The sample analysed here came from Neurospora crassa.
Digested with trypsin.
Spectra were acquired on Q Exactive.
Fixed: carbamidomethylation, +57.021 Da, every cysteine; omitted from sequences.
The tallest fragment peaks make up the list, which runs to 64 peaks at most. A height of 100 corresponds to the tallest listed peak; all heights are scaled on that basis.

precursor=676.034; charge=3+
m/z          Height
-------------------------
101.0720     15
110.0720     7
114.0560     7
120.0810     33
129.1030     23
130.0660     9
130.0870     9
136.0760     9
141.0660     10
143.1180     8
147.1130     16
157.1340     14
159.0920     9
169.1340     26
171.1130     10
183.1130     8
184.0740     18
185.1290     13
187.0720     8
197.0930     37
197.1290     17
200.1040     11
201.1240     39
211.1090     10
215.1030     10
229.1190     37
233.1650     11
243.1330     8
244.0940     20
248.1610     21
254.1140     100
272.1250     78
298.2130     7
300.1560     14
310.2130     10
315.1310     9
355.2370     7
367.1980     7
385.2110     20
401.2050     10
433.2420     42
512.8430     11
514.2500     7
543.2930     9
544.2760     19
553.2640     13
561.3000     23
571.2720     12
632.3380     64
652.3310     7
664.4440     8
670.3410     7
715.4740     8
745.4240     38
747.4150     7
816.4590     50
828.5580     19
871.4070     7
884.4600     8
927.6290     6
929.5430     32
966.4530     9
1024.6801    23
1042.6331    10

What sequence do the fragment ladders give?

The precursor m/z of 676.034 at charge 3+ translates to a neutral mass of 2025.080 Da.

y ladder from the C-terminus, baseline water + proton = 19.018:
y1 147.1130: +128.0952 = K
y2 248.1610: +101.0480 = T
y4 433.2420: +185.0810 = a gap that may be A + N, or G + Q (this step gives no order)
y5 561.3000: +128.0580 = Q
y6 632.3380: +71.0380 = A
y7 745.4240: +113.0860 = L/I
y8 816.4590: +71.0350 = A
y9 929.5430: +113.0840 = L/I
y10 1042.6331: +113.0901 = L/I
Remainder from the last y ion to MH+: 983.45 = a gap that this step does not resolve

The b ladder begins at 1.007 (a proton) and is read from the N-terminus:
b1 114.0560: +113.0487 = A with the terminal +42.01
b2 215.1030: +101.0470 = T
b3 272.1250: +57.0220 = G
b4 385.2110: +113.0860 = L/I
b5 514.2500: +129.0390 = E
b6 571.2720: +57.0220 = G
b7 670.3410: +99.0690 = V

Joining the ladders at b 670.3410 and y 1042.6331: 314.12 = a gap that may be Q + W (this step gives no order)

From these steps alone: (ac)-ATGLEGV(314.12 Da)LLALAQ(185.0810 Da)TK. L = Leu or Ile.

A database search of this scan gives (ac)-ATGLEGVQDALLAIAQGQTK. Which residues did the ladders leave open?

QDA accounts for the 314.12 gap (calc. 314.123).
GQ accounts for the 185.0810 gap (calc. 185.080).
Calculated mass 2025.074 Da; observed 2025.080 Da.

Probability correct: 0.99
Peak assignments:
254.1140  b3-18
272.1250  b3
632.3380  y6
816.4590  y8
433.2420  y4
745.4240  y7
197.0930  b2-18
929.5430  y9
561.3000  y5
129.1030  y1-18
248.1610  y2
385.2110  b4
244.0940  int(QD)
544.2760  y5-17
147.1130  y1
101.0720  immonium Q
300.1560  int(GLE)
157.1340  int(AL-28)
185.1290  int(AL)
553.2640  b6-18
571.2720  b6
200.1040  int(AQ)
215.1030  b2
1042.6331  y10
401.2050  int(TGLE)
171.1130  int(GL)
966.4530  b10-18
315.1310  int(QDA)
543.2930  y5-18
130.0870  y1-17
143.1180  int(GL-28)
243.1330  int(LE)
187.0720  int(EG)
114.0560  b1
652.3310  b7-18
514.2500  b5
298.2130  int(ALL)
670.3410  b7
367.1980  b4-18